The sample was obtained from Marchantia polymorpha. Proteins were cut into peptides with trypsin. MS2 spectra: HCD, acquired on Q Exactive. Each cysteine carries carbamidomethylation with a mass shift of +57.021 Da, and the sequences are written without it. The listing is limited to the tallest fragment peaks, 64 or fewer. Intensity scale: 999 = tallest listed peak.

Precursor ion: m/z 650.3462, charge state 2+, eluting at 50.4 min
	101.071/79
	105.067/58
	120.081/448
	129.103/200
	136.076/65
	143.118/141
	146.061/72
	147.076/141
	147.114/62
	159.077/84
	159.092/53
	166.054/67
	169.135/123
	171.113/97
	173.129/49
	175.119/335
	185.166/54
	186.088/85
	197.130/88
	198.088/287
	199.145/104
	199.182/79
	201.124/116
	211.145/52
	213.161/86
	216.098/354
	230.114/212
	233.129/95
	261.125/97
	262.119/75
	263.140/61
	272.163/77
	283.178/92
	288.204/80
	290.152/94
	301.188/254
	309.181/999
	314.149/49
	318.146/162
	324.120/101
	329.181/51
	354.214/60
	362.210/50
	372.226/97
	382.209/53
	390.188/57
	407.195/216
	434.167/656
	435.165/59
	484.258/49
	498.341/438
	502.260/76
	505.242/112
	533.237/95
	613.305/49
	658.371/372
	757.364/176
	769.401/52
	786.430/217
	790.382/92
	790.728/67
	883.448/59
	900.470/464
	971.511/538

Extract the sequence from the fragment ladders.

The precursor sits at m/z 650.3462 with charge 2+, so the neutral mass is 1298.678 Da.

y series, read from the C-terminus, beginning at water plus a proton (19.018):
y1 175.119: +156.101 = R
y2 288.204: +113.085 = L/I
y4 498.341: +210.137 = possibly L/I + P
y5 658.371: +160.030 = C(+57.02)
y6 786.430: +128.059 = Q
y7 900.470: +114.040 = N
y8 971.511: +71.041 = A
Spacing between the final y ion and MH+: 328.17 = an unread stretch

For the b series, read from the N-terminus and start from a proton (1.007):
b2 159.077: +158.070 = possibly A + S, or G + T
b3 216.098: +57.021 = G
b4 329.181: +113.083 = L/I

The steps fix [158.070 Da]GLANQC[210.137 Da]LR, where a mass stands for residues that they leave open. L is written for L/I.

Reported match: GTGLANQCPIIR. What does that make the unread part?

Gap 158.070 -> GT (158.069)
Gap 210.137 -> PI (210.137)
The whole peptide comes to 1298.677 Da, against 1298.678 measured.

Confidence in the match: confident
Marked peaks: 101.071 [imm Q]; 159.077 [b2]; 175.119 [y1]; 198.088 [b3-H2O]; 216.098 [b3]; 272.163 [int. TGL]; 288.204 [y2]; 301.188 [a4]; 314.149 [int. ANQ]; 329.181 [b4]; 382.209 [b5-H2O]; 484.258 [int. CPII]; 498.341 [y4]; 658.371 [y5]; 769.401 [y6-NH3]; 786.430 [y6]; 883.448 [y7-NH3]; 900.470 [y7]; 971.511 [y8]